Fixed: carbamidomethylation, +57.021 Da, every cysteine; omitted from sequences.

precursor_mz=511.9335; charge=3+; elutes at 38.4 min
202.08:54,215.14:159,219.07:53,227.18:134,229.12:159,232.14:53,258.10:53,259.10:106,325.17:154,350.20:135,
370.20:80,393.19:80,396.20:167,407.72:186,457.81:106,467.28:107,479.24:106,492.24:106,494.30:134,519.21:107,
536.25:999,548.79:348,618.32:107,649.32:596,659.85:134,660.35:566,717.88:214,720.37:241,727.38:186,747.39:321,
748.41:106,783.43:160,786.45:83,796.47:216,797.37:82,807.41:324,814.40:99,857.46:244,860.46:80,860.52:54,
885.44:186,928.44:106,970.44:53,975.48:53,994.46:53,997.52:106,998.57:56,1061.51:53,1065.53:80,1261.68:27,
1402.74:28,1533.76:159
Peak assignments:
y4: 479.24
y5 +G: 536.25
y6 +L: 649.32
y6^2: 325.17
y7 +A: 720.37
y8 +S: 807.41
b4: 467.28
b6 +PY: 727.38
b7^2 +S: 407.72
b8 +A: 885.44
b9 +L: 998.57
y5-17: 519.21
int GSN: 259.10
Assignment: VNRPPYSALGSNMK
Est. probability: 90%
Mods: none
Theoretical neutral mass: 1532.7769 Da
Mass error: +1.1 ppm
Explained intensity: 40%
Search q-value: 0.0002

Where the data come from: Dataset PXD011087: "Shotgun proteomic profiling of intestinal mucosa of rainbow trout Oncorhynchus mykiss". organism=Oncorhynchus mykiss. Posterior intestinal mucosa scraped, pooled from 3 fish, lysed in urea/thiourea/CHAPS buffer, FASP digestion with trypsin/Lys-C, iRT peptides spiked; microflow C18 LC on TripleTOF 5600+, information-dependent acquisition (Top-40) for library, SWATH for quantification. Conditions of this sample: material: posterior intestinal mucosa; treatment: mock exposure (sterile tryptic soya broth); time: 3 days post exposure; extract: FASP tryptic digest. Cleavage enzyme: trypsin. What were the spectra measured on? TripleTOF 5600.